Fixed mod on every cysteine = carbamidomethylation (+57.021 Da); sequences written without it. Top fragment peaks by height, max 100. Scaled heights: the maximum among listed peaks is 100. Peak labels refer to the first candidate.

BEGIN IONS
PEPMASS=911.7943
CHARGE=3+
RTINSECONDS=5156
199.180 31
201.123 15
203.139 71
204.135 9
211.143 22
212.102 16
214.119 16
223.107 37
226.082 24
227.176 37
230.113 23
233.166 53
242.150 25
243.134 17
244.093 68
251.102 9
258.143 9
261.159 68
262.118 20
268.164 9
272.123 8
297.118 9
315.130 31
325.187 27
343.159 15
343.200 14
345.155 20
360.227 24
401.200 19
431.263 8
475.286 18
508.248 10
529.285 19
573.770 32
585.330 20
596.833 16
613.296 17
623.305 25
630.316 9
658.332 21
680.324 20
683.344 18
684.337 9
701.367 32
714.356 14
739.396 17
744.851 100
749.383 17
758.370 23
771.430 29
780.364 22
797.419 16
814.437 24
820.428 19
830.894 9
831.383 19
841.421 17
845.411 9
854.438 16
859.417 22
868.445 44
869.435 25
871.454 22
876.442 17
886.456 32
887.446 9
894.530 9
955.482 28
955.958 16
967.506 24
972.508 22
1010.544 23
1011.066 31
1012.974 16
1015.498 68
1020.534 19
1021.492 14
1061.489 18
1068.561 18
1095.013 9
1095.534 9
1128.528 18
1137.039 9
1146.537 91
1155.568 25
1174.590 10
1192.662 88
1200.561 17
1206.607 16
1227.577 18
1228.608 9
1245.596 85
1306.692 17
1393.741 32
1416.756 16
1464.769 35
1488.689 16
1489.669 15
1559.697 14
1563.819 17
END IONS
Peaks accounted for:
b(13)++	744.85
b(10)	1146.54
b(11)	1245.60
y(2)	203.14
b(9)	1015.50
b(8)-H2O	868.45
b(10)++	573.77
b(8)	886.46
PINFTQ internal	701.37
NEA internal	315.13
b(7)	771.43
b(18)-H2O++	955.48
PIN internal	325.19
b(11)++	623.31
b(8)-NH3	869.44
ATG internal	230.11
b(14)++	780.36
b(16)++	859.42
b(6)	658.33
b(12)++	680.32
b(4)	401.20
b(10)-H2O	1128.53
b(11)-H2O	1227.58
b(22)-H2O++	1200.56
ATG-H2O internal	212.10
b(19)-NH3++	1012.97
b(18)-NH3++	955.96
b(13)	1488.69
VNE internal	343.16
b(19)++	1021.49
TQL internal	343.20
b(14)	1559.70
b(9)++	508.25
b(20)++	1095.01
b(15)++	830.89
b(21)-NH3++	1137.04
GPI internal	268.16
NEA-H2O internal	297.12
Candidate sequences:
1. LASEKELDEMVNEATGPINFTQLLA (confidence 99%)
Precursor error: +1.2 ppm | Bonds covered: 15 of 24 | Protein: EF-hand domain-containing protein (PSYICH_LOCUS14767, A0A9P0D530) | Protein positions: 87-111 | Taxon: Psylliodes chrysocephalus | Specificity: one end was not made by the enzyme | Residues whose order the peaks leave open: L1-E4, K5-E6, P17-N19, T21-L23, L24-A25

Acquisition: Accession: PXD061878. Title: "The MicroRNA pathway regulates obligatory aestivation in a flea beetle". Species sampled: Psylliodes chrysocephalus. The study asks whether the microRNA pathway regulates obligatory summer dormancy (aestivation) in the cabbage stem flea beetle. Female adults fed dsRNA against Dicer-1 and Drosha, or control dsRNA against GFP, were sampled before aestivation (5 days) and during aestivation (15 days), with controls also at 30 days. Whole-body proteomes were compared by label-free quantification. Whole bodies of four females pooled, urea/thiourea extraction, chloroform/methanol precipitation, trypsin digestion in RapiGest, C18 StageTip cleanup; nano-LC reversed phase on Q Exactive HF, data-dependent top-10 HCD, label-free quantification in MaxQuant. Experimental condition: material: whole body, adult females (pool of 4). Digestion of the proteins employed trypsin. For these spectra the fragmentation method was HCD.